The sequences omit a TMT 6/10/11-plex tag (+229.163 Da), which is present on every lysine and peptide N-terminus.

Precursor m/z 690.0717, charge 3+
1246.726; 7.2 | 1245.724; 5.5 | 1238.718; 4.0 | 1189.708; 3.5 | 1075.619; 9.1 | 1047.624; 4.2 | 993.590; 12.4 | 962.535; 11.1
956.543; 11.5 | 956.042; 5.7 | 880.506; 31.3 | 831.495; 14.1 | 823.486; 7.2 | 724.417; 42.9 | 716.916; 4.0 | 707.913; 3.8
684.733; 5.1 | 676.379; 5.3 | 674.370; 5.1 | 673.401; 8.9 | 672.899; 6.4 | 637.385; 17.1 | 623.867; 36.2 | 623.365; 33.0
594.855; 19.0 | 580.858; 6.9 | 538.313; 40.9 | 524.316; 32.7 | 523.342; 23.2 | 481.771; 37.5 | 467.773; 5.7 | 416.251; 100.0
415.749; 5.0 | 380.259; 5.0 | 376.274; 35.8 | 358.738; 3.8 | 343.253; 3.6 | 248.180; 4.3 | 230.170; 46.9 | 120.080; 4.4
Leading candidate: KEDMLLGVSNFK (secure)
Calculated mass: 2067.2007 Da
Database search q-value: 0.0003
Protein: Accessory gland protein Acp62F (Acp62F, O46202)
Location: 95-106
Order not shown by the fragments: K1-E2
Assignments: b3^2+ 416.251, intact tag 230.170, y4 724.417, b5^2+ 538.313, b4^2+ 481.771, b7^2+ isotope 623.867, y1 376.274, b7^2+ 623.365, y6 880.506, y2 523.342, b6^2+ 594.855, y3 637.385, b3 831.495, y7 993.590, b4 962.535, b5 1075.619, b8^2+ isotope 673.401, y5 823.486, b7 isotope 1246.726, b8^2+ 672.899, b7 1245.724, F immonium 120.080, a5 1047.624, b2^2+ 358.738

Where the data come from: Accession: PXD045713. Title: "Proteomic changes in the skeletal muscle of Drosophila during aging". Sample from Drosophila melanogaster. Conditions of this sample: run type: fraction series; strain: w1118; material: thorax (skeletal muscle), male; mixed conditions: age 1 week and 8 weeks; fraction: 4. Proteins were digested with trypsin. Acquisition details: instrument Orbitrap Fusion, fragmentation HCD.